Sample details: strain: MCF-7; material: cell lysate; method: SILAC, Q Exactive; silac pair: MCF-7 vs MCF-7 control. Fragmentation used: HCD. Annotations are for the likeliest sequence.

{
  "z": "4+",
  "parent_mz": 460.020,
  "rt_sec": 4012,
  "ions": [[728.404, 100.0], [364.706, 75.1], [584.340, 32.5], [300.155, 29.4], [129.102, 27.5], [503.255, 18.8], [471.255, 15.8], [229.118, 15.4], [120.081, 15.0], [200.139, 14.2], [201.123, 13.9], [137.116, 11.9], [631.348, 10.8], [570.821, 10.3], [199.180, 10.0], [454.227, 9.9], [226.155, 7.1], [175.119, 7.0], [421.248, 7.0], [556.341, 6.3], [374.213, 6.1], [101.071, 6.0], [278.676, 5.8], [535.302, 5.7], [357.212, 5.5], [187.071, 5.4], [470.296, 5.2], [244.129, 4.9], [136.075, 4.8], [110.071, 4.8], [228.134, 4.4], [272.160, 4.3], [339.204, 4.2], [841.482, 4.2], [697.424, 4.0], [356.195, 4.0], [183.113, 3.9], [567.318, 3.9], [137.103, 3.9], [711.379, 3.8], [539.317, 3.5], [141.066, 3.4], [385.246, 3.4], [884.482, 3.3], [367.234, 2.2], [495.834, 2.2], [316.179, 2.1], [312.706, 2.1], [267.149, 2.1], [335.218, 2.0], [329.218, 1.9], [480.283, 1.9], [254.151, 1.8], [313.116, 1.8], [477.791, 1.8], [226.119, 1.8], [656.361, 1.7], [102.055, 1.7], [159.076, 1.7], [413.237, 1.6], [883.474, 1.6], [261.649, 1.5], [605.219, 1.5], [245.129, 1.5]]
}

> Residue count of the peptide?
Its length is 16 residues.

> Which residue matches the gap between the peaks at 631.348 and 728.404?
The match is proline (P): gap 97.056, residue mass 97.053.

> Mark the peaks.
175.12 y1 +R, 374.21 y3 +QA, 503.26 y4 +E, 631.35 y5 +K, 316.18 y5 2+, 728.40 y6 +P, 364.71 y6 2+, 841.48 y7 +I, 421.25 y7 2+, 477.79 y8 2+ +L, 535.30 y9 2+ +D, 570.82 y10 2+ +A, 228.13 b2 +NL, 471.26 b4 +KD, 584.34 b5 +I, 697.42 b6 +L, 711.38 y6-NH3, 356.20 y6-NH3 2+, 339.20 b3-NH3, 454.23 b4-NH3, 567.32 b5-NH3, 200.14 a2, 556.34 a5, 159.08 internal-AD-CO, 187.07 internal-AD, 201.12 internal-DI-CO, 226.16 internal-PK, 229.12 internal-DI, 244.13 internal-KD, 300.16 internal-LAD, 357.21 internal-LKD, 413.24 internal-DILA, 470.30 internal-LKDI, 101.07 Q immonium, 102.06 E immonium

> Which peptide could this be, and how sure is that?
NLKDILADLIPKEQAR
Estimated confidence: near certain, 99%

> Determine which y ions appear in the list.
y1, y3, y4, y5, y6, y7, y8, y9 and y10.

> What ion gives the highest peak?
The peak at m/z 728.404 is the ion y6, which here means the last 6 residues (PKEQAR), charge 1+.